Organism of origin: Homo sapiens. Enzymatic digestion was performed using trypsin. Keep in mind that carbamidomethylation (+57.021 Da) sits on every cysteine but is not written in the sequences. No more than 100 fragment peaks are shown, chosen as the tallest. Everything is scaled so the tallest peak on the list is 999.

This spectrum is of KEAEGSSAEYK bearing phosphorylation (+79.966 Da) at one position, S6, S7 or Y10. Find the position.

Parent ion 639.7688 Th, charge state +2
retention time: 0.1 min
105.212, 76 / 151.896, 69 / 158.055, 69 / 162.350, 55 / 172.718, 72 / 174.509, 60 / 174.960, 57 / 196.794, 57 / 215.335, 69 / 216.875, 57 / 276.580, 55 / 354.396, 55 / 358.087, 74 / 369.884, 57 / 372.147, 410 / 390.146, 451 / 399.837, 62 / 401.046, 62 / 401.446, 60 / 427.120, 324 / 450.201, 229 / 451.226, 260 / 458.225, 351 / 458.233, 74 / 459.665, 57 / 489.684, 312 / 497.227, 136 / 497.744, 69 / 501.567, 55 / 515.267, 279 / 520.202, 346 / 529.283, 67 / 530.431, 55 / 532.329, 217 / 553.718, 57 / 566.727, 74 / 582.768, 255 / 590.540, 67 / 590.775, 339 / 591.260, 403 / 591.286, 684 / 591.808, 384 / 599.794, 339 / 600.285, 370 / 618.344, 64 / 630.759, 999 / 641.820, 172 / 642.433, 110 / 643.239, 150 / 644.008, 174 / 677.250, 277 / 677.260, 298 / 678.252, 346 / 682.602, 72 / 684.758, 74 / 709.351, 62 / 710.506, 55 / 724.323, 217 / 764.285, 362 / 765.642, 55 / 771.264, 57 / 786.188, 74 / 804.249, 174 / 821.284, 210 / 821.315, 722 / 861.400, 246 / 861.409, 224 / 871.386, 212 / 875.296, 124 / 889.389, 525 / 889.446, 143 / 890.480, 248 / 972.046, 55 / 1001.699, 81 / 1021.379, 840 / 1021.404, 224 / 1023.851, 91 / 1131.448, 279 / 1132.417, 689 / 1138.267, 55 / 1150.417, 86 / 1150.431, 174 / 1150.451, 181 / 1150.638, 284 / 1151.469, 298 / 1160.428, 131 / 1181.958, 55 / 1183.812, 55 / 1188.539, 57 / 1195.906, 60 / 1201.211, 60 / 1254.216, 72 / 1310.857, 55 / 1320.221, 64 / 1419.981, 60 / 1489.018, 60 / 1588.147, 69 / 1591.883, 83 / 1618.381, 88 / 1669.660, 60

Agreement with y(2) at 390.146 and b(9) at 889.389 is found for Y10 but not for S7. Judged by y(2) at 390.146, y(5) at 677.250 and b(9) at 889.389, the fit is to Y10 and not to S6. With the modification at Y10, the peptide reads KEAEGSSAEY[Phospho]K.

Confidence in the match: 99%
Peak assignments:
630.76 parent-H2O(2+)
1021.38 y(9)
821.32 y(7)
1132.42 b(10)
889.39 b(9)
390.15 y(2)
764.29 y(6)
458.23 b(4)
590.78 parent-H3PO4(2+)
677.25 y(5)
861.40 a(9)
871.39 b(9)-H2O
1150.43 y(10)